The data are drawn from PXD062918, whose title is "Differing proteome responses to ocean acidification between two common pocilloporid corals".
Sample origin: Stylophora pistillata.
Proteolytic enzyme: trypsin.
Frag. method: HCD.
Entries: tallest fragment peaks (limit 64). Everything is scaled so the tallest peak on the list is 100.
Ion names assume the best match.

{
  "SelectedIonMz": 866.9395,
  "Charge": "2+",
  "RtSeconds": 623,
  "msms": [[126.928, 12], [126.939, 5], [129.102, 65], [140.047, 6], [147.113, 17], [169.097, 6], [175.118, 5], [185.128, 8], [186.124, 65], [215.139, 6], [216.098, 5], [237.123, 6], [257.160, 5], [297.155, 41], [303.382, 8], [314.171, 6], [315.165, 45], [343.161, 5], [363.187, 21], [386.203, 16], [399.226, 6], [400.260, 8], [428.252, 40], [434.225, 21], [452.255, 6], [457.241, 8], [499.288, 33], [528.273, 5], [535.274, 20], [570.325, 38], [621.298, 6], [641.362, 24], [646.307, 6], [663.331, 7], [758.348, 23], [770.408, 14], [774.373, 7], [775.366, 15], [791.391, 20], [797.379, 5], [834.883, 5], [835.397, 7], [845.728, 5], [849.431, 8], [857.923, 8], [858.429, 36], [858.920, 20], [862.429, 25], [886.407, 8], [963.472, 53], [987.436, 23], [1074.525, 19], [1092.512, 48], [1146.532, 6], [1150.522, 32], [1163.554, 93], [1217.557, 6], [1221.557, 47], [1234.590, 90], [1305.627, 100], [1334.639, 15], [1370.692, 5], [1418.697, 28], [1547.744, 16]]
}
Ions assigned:
| m/z | ion |
|---|---|
| 147.113 | y1 +K |
| 363.187 | y3 +SE |
| 434.225 | y4 +A |
| 535.274 | y5 +T |
| 663.331 | y6 +Q |
| 791.391 | y7 +Q |
| 862.429 | y8 +A |
| 963.472 | y9 +T |
| 1092.512 | y10 +E |
| 1163.554 | y11 +A |
| 1234.590 | y12 +A |
| 1305.627 | y13 +A |
| 1547.744 | y15 +EI |
| 186.124 | b2 +GK |
| 315.165 | b3 +E |
| 428.252 | b4 +I |
| 499.288 | b5 +A |
| 570.325 | b6 +A |
| 641.362 | b7 +A |
| 770.408 | b8 +E |
| 1370.692 | b14 |
| 129.102 | y1-18 |
| 646.307 | y6-17 |
| 1146.532 | y11-17 |
| 1217.557 | y12-17 |
| 169.097 | b2-17 |
| 297.155 | b3-18 |
| 858.429 | precursor-17^2+ |
| 185.128 | internal-IA |
| 314.171 | internal-EIA |
| 343.161 | internal-AAAE |
Proposed sequence: GKEIAAAETAQQTASEK
Probability correct: 99%
Modifications: none
Elemental formula: C71H121N21O29
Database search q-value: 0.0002
Source protein: Sorting nexin (Snx6, A0A2B4RPA5)
Residues the ladder does not order: G1-K2, S15-E16